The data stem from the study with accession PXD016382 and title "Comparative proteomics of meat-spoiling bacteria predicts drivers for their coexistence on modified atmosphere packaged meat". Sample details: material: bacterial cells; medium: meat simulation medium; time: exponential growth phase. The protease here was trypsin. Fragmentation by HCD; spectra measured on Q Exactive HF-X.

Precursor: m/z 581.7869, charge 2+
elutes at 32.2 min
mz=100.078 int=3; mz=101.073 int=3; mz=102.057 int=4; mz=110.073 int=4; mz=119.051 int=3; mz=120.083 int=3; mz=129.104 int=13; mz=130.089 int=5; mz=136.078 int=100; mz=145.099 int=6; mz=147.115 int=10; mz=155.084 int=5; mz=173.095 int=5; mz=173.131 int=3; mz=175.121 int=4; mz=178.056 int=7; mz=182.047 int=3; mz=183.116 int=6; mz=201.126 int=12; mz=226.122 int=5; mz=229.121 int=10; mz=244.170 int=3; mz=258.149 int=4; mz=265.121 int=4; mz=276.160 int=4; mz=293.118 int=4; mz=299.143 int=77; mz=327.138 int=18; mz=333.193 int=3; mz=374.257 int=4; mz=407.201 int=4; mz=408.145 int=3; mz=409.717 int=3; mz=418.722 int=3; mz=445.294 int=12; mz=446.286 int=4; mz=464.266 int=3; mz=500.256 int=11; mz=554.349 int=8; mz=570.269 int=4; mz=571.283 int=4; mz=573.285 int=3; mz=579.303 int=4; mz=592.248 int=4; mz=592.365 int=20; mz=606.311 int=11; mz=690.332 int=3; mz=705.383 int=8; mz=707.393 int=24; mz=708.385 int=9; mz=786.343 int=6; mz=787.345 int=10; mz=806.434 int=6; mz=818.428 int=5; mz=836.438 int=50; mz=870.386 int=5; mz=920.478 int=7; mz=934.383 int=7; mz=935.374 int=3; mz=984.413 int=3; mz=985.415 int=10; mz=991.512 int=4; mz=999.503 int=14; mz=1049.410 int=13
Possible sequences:
1. YYEDFAARK: 99%
Mods: none
Theoretical neutral mass: 1161.5455 Da
Mass error: +11.8 ppm
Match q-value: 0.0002
Neutral mass: 1161.559 Da
Peak annotations:
136.078 → Y immonium
299.143 → a2+
836.438 → y7+
707.393 → y6+
592.365 → y5+
327.138 → b2+
999.503 → y8+
129.104 → y1-H2O+
445.294 → y4+
500.256 → y8++
147.115 → y1+
130.089 → y1-NH3+
818.428 → y7-H2O+
293.118 → internal-YE
374.257 → y3+
265.121 → internal-YE-CO
102.057 → E immonium
418.722 → y7++
409.717 → y7-H2O++
120.083 → F immonium
408.145 → internal-YED